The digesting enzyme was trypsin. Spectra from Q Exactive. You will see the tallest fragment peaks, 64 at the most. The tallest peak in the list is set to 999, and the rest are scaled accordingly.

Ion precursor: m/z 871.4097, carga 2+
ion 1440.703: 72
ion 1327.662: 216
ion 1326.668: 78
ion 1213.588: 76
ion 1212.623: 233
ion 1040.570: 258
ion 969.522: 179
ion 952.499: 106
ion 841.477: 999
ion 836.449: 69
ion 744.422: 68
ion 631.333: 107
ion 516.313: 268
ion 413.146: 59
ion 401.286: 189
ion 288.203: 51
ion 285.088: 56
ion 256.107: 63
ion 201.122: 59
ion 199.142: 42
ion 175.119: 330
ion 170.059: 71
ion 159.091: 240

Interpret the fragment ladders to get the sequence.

The precursor is at m/z 871.4097, its charge is 2+, and its neutral mass is 1740.805 Da.

y series, reading in from the C-terminus, initial value water plus a proton (19.018):
y1 175.119: +156.101 = R
y2 288.203: +113.084 = L/I
y3 401.286: +113.083 = L/I
y4 516.313: +115.027 = D
y5 631.333: +115.020 = D
y6 744.422: +113.089 = L/I
y7 841.477: +97.055 = P
y9 1040.570: +199.093 = a gap (could be A + Q, in either order)
y11 1212.623: +172.053 = a gap (could be D + G, in either order)
y12 1326.668: +114.045 = N
y? 1440.703: +114.035 = possibly N, or G + G
Intact peptide (MH+) less the final y ion: 301.11 = a gap (could be D + W, in either order)

Partial sequence: [301.11][114.035]N[172.053][199.093]PLDDLLR. Read L as L or I.

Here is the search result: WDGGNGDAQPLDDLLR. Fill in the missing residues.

WD accounts for the 301.11 gap (calc. 301.106).
GG accounts for the 114.035 gap (calc. 114.043).
GD accounts for the 172.053 gap (calc. 172.048).
AQ accounts for the 199.093 gap (calc. 199.096).
Whole peptide: calculated 1740.807 Da, measured 1740.805.

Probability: 99%
Identified fragments: 175.119: y1 +R, 288.203: y2 +L, 401.286: y3 +L, 516.313: y4 +D, 631.333: y5 +D, 744.422: y6 +L, 841.477: y7 +P, 1040.570: y9 +AQ, 1212.623: y11 +GD, 1326.668: y12 +N, 1440.703: y14 +GG, 952.499: y8-NH3, 159.091: Imm-W